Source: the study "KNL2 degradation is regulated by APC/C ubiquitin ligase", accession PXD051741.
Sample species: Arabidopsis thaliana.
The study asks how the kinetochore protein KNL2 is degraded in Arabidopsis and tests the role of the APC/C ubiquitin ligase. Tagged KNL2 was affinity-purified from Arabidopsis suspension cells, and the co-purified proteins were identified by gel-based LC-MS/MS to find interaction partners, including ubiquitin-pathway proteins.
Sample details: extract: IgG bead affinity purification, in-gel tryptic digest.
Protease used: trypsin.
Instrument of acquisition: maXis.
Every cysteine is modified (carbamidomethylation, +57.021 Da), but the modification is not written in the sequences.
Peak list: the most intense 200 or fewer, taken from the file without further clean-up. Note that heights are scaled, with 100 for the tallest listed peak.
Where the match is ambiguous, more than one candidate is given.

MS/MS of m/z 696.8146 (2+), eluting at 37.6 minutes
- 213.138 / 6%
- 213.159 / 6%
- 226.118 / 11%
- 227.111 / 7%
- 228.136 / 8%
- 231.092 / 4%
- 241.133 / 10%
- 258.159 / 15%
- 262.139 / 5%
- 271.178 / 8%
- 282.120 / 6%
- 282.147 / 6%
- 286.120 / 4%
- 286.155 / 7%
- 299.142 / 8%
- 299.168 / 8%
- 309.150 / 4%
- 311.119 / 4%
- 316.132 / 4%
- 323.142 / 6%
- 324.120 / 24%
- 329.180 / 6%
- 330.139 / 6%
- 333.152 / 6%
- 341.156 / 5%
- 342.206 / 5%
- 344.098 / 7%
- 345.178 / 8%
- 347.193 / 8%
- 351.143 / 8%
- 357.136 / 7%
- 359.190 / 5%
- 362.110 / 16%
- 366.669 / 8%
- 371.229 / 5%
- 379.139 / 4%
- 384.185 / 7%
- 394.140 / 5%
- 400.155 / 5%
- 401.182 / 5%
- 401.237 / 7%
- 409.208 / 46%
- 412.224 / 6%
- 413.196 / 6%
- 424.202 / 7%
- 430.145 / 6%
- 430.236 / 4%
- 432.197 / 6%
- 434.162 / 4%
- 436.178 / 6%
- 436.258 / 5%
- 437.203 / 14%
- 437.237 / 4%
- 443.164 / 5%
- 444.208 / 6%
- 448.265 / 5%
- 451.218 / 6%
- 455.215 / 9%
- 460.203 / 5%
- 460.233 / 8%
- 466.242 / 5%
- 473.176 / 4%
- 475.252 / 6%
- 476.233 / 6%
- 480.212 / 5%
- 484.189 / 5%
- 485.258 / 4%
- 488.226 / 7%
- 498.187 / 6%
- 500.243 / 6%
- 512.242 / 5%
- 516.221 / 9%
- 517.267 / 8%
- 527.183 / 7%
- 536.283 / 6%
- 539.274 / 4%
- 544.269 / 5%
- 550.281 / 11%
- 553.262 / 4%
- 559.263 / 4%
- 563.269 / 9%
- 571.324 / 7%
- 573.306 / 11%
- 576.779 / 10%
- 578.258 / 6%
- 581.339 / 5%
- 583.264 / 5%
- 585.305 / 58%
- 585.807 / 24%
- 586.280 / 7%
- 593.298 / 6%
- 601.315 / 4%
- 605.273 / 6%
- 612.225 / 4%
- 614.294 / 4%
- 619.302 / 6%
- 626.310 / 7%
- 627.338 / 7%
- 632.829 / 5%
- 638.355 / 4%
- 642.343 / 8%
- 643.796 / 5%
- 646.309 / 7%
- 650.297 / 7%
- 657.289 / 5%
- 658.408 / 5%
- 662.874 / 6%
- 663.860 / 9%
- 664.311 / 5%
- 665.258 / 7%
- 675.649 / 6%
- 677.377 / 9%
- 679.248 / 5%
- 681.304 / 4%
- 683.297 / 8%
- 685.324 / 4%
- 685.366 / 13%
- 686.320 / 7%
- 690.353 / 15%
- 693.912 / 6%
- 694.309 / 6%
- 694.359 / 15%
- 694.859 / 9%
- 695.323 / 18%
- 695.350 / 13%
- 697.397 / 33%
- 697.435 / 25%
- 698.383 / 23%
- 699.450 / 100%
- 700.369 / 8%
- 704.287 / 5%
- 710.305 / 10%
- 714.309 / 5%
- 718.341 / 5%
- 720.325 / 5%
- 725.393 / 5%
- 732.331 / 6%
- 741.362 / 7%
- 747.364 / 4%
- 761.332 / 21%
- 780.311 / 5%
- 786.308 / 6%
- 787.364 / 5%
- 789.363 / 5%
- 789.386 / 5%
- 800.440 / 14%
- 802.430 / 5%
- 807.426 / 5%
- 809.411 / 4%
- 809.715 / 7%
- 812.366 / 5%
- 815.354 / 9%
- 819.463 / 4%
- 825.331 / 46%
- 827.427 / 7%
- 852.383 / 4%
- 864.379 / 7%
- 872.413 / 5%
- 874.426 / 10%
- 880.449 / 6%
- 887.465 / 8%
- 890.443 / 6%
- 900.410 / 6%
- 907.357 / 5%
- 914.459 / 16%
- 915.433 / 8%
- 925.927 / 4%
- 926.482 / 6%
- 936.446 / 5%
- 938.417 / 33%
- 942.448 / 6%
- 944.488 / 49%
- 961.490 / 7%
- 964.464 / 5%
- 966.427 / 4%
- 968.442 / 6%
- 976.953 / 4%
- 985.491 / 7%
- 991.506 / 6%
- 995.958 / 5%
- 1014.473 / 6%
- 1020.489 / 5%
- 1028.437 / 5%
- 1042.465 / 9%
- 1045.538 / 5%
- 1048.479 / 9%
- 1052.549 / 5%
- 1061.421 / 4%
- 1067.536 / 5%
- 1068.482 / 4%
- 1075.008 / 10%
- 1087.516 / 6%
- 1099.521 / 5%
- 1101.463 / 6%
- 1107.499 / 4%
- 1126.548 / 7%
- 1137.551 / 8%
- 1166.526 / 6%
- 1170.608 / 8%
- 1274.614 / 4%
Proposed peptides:
1. EPDLLDM[Oxidation]SEEAK | confident
Calculated mass: 1391.6126 Da | Error: +1.4 ppm | Bonds covered: 7 of 11 | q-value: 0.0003 | Observed mass: 1391.615 Da
Interpreted peaks:
m/z 347.193: y3+
m/z 476.233: y4+
m/z 563.269: y5+
m/z 710.305: y6+
m/z 825.331: y7+
m/z 938.417: y8+
m/z 1166.526: y10+
m/z 455.215: b4+
m/z 329.180: y3-H2O+
m/z 646.309: y6-CH4SO+
m/z 761.332: y7-CH4SO+
m/z 324.120: b3-H2O+
m/z 437.203: b4-H2O+